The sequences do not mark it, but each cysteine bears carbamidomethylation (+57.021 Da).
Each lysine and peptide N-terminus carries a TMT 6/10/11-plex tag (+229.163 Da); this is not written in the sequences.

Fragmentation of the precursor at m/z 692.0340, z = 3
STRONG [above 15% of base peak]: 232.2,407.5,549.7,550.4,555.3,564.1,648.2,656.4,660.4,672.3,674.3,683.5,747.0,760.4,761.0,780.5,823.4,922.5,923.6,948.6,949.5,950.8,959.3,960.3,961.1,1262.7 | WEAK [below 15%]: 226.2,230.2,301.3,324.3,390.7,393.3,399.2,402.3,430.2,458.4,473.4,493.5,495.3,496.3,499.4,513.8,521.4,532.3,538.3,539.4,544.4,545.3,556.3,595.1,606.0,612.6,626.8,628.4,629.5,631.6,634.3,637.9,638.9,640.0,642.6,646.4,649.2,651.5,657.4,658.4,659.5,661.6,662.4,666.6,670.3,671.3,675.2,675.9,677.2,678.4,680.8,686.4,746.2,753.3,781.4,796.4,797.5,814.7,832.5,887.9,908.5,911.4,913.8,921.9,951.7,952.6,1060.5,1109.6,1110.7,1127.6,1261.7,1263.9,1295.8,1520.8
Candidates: {"AENLRPSEPAPQPPEGR": 0.99}
Matched intensity: 34%
Bonds covered: 11 of 16
From protein: Phosphatidylinositol polyphosphate 5-phosphatase type IV (INPP5E, Q9NRR6)
Species: Homo sapiens
Stretches of unproven order: L4-R5, P6-S7, P9-A10, P14-E15, G16-R17
Annotated peaks: 564.1 is b8^2; 948.6 is y9; 555.3 is y5; 648.2 is b10^2; 407.5 is b5^2; 760.4 is b12^2; 780.5 is y7; 232.2 is y2; 683.5 is y6; 796.4 is b5-NH3; 538.3 is y5-NH3; 887.9 is y16^2; 556.3 is y5 isotope; 1261.7 is y12; 544.4 is b3; 781.4 is y7 isotope; 686.4 is precursor-H2O^3; 499.4 is b7^2; 638.9 is b10-H2O^2; 430.2 is b2; 1109.6 is b8-NH3; 301.3 is b1; 545.3 is b3 isotope; 1110.7 is b8-NH3 isotope; 631.6 is y12^2; 402.3 is a2; 458.4 is y4

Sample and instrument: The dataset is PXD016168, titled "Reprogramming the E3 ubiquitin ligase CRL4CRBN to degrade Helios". Taxon: Homo sapiens. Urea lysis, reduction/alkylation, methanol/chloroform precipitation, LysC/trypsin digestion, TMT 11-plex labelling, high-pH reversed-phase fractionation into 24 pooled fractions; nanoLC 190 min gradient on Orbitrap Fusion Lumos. The sample: run type: fraction series; strain: Jurkat; material: cells; health: T-cell acute lymphoblastic leukemia cell line; time: 4 hours; tmt channels: vehicle (DMSO) x3, ALV1 1 µM, ALV2 1 µM; fraction: 24. The proteins were cleaved with trypsin. Instrument and fragmentation method: Orbitrap Fusion Lumos, CID. Fragments were measured at unit resolution, so match them within 0.5 m/z.